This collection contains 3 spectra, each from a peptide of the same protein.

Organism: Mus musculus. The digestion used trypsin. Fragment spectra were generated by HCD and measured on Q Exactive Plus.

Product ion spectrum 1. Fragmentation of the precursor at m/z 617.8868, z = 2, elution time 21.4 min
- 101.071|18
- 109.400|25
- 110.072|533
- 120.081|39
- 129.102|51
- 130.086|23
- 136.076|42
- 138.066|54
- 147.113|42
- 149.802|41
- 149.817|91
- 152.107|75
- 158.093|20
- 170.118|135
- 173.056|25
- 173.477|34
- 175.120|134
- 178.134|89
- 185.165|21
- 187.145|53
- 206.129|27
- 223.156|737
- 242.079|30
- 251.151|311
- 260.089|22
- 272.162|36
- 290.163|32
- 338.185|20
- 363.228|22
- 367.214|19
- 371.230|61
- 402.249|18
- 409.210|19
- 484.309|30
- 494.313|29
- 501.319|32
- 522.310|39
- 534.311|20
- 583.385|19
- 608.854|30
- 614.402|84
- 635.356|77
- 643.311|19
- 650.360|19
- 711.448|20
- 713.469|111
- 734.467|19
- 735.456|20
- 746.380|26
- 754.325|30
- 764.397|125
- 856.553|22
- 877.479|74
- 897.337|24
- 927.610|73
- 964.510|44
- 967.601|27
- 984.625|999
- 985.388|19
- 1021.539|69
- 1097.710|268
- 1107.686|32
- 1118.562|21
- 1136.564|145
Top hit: HIGK[+86.0368]VLVQVR
How sure: probable
Close rivals: none
What each peak is: {"y_8": 984.625, "a_2": 223.156, "imm. H": 110.072, "b_2": 251.151, "y_9": 1097.710, "y_1": 175.120, "y_6": 713.469, "y_5": 614.402, "y_7": 927.610, "int. GK[+86.0368]V": 371.230, "b_4": 522.310, "int. GK[+86.0368]": 272.162, "y_4": 501.319, "b_3-18": 290.163, "y_8-17(2+)": 484.309, "a_4": 494.313, "y_8-17": 967.601, "y_1-17": 158.093, "b_6": 734.467, "imm. Q": 101.071, "y_3": 402.249}

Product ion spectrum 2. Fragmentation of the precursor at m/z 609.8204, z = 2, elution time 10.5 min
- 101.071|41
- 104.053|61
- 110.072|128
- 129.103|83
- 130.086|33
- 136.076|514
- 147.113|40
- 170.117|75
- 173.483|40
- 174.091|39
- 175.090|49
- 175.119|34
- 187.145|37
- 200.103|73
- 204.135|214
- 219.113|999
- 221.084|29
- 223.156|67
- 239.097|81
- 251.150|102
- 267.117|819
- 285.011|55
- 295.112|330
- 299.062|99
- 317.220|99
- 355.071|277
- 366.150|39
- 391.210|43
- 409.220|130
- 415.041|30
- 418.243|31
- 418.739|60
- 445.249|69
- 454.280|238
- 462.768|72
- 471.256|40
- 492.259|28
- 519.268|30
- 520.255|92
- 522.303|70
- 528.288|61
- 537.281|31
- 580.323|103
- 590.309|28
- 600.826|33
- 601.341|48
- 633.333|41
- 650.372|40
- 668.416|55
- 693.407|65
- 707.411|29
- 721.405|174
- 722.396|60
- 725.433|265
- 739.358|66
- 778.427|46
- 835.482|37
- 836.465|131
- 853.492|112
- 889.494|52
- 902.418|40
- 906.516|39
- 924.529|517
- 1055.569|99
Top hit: YMAQGK[+86.0368]HIGK
How sure: probable
Close rivals: none
What each peak is: {"a_2": 267.117, "y_8": 924.529, "imm. Y": 136.076, "b_2": 295.112, "y_6": 725.433, "y_4": 454.280, "y_2": 204.135, "y_7-17": 836.465, "int. GK[+86.0368]H": 409.220, "imm. H": 110.072, "y_7": 853.492, "int. HI": 251.150, "y_3": 317.220, "y_9": 1055.569, "y_1-18": 129.103, "int. AQ": 200.103, "y_8(2+)": 462.768, "int. GK[+86.0368]HI": 522.303, "int. HI-28": 223.156, "imm. M": 104.053, "y_9(2+)": 528.288, "y_7-17(2+)": 418.739, "y_5": 668.416, "imm. Q": 101.071, "int. AQGK[+86.0368]": 471.256, "b_7": 902.418, "y_1": 147.113, "b_3": 366.150, "y_1-17": 130.086, "int. QGK[+86.0368]H": 537.281}

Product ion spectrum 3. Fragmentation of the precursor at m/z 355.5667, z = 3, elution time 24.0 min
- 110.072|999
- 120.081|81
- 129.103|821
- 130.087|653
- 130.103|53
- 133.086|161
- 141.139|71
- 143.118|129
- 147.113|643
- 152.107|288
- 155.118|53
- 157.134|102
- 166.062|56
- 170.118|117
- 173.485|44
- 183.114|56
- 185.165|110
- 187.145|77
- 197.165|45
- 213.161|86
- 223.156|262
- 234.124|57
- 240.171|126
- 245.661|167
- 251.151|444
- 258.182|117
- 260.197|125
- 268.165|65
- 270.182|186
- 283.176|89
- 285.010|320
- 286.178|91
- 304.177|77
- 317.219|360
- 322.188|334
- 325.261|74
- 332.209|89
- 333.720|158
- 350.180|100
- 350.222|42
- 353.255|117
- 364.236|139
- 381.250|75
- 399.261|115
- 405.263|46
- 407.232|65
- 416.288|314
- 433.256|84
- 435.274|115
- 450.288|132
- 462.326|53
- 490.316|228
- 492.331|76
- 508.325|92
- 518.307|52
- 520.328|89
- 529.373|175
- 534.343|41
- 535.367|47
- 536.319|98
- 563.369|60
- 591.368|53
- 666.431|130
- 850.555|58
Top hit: K[+86.0368]ALHLVGLK
How sure: probable
Close rivals: none
What each peak is: {"imm. H": 110.072, "y_1-18": 129.103, "y_1-17": 130.087, "y_1": 147.113, "int. LH": 251.151, "y_3": 317.219, "int. ALH": 322.188, "y_4": 416.288, "int. LH-28": 223.156, "int. LVG": 270.182, "y_5": 529.373, "y_6(2+)": 333.720, "int. LHL": 364.236, "y_6": 666.431, "y_2": 260.197, "a_2": 258.182, "b_3": 399.261, "int. ALHL": 435.274, "int. LV-28": 185.165, "b_4": 536.319, "a_4": 508.325, "b_2": 286.178, "int. LV": 213.161, "a_1": 187.145, "b_3-18": 381.250, "b_2-18": 268.165, "y_8": 850.555, "b_4-18": 518.307, "int. HLV": 350.222}

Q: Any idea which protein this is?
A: Fatty acid synthase (Fasn, P19096).